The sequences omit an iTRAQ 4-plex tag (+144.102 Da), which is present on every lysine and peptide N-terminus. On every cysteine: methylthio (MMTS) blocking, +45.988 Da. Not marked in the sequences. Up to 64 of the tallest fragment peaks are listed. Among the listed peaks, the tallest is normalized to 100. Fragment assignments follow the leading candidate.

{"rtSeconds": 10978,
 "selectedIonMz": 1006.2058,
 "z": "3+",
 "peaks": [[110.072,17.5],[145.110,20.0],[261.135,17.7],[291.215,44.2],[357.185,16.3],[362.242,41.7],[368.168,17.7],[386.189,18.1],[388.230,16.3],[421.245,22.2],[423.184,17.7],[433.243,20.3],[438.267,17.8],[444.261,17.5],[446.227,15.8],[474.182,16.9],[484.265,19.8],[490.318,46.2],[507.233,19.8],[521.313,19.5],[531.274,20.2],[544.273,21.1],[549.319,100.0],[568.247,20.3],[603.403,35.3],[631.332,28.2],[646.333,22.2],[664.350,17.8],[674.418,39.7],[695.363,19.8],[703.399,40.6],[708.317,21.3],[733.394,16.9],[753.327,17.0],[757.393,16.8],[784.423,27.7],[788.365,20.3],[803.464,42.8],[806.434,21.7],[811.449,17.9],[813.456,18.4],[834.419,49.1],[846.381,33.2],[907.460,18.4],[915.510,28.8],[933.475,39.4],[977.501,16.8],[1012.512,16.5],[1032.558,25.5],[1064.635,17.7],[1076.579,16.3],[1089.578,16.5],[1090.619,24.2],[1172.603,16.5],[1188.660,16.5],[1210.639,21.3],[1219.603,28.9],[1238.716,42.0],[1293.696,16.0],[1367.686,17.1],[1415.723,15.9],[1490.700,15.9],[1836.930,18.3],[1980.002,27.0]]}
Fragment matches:
291.22,y1+
490.32,y4+
603.40,y5+
803.46,y7+
549.32,b3+
703.40,b5+
834.42,b6+
1032.56,b8+
1089.58,b9+
1188.66,b10+
521.31,a3+
806.43,a6+
145.11,whole tag
Peptide call: YIQPGMVVGVGTGSTTNFFIEALGAAK
Est. probability: 90%
Molecular formula: C132[13C]6H218N32[15N]2O39S
Calculated mass: 3015.5983 Da
Intensity explained: 31%
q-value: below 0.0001
Protein's organism: Acidithiobacillus ferrooxidans
Residues the ladder does not order: Y1-Q3, P4-G5, G11-I20, E21-A22, G24-A26

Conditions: Organism: Acidithiobacillus ferrooxidans ATCC 53993. Digestion: trypsin. MS instrument: TripleTOF 5600.